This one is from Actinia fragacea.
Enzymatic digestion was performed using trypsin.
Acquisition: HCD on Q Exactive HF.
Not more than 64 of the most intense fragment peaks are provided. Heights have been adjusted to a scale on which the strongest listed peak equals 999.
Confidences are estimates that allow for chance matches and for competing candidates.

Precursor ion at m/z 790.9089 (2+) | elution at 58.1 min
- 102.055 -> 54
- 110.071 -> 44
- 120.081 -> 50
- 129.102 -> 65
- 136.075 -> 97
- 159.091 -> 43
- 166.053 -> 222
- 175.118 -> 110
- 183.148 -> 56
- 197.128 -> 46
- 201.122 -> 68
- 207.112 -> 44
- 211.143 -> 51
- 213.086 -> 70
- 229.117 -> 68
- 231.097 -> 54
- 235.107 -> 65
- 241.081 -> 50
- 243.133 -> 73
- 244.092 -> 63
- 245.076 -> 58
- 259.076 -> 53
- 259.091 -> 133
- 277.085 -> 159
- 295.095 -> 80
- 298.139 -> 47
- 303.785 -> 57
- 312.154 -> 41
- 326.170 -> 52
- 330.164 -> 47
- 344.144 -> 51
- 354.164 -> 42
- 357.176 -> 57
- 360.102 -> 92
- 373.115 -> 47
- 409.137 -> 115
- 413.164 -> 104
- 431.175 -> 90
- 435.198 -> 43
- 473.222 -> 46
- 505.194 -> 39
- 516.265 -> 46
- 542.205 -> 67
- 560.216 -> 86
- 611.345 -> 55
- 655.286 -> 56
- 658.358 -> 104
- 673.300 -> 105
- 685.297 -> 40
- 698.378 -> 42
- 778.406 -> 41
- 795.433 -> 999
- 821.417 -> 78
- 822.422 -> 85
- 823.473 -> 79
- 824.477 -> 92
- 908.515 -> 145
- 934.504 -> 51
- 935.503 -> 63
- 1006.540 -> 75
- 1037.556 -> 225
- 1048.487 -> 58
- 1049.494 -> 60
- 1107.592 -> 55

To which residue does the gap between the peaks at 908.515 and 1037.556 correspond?
The two peaks differ by 129.041; this matches glutamate (E), residue mass 129.043.

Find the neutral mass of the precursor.
Applying (m/z − 1.00728) × 2 yields 1579.803 Da.

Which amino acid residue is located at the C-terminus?
Residue: arginine (R).

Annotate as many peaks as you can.
175.118 y1 | 611.345 y5 | 698.378 y6 | 795.433 y7 | 908.515 y8 | 1037.556 y9 | 229.117 b2 | 344.144 b3 | 431.175 b4 | 673.300 b6 | 778.406 y7-NH3 | 413.164 b4-H2O | 655.286 b6-H2O | 201.122 a2 | 183.148 internal IP-CO | 211.143 internal IP | 243.133 internal IE | 312.154 internal SIE-H2O | 330.164 internal SIE | 102.055 immonium E

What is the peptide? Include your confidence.
IDDSIEIPSPPLQ(+0.98)R (fairly high, 95%)

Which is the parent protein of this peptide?
Glutamic acid-rich protein-like (LOC116293607, A0A6P8HPD5, Actinia tenebrosa), residues 388 to 401.

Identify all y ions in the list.
y1, y5, y6, y7, y8 and y9.

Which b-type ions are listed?
b2, b3, b4 and b6.

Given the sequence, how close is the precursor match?
The error is -3.9 ppm, given a calculated m/z of 790.9120.